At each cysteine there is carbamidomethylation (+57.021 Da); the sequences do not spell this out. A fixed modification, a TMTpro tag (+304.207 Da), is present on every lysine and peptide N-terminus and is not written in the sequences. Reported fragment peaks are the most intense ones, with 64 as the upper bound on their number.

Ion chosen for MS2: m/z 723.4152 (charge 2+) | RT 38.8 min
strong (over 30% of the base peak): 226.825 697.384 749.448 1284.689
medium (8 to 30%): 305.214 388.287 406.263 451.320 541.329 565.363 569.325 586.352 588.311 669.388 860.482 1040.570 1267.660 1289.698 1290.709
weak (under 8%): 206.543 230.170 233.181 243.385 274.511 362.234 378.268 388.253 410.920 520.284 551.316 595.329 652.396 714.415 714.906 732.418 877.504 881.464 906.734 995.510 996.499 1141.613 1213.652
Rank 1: TYQPSNK
Probability: 0.99
Molecular formula: C52[13C]14H106N12[15N]4O19 | Error: -0.9 ppm | Measured neutral mass: 1444.816 Da
Fragment matches: whole tag (305.214); a1 (378.268); b1 (406.263); y1 (451.320); a2 (541.329); b2-18 (551.316); y2 (565.363); b2 (569.325); y3 (652.396); a3 (669.388); b3 (697.384); precursor-18(2+) (714.415); precursor-17(2+) (714.906); y4-17 (732.418); y4 (749.448); y5-17 (860.482); y5 (877.504); b5 (881.464); b6 (995.510); y6 (1040.570)

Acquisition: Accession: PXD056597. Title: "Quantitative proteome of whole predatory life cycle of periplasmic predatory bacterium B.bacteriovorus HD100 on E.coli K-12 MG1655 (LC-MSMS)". The sample was taken from Bdellovibrio bacteriovorus HD100. Experimental condition: strain: HD100 and K-12 MG1655; material: cell pellet; genotype: wild type; medium: Ca/HEPES buffer. enzyme=trypsin. For these measurements the instrument was Orbitrap Fusion Lumos.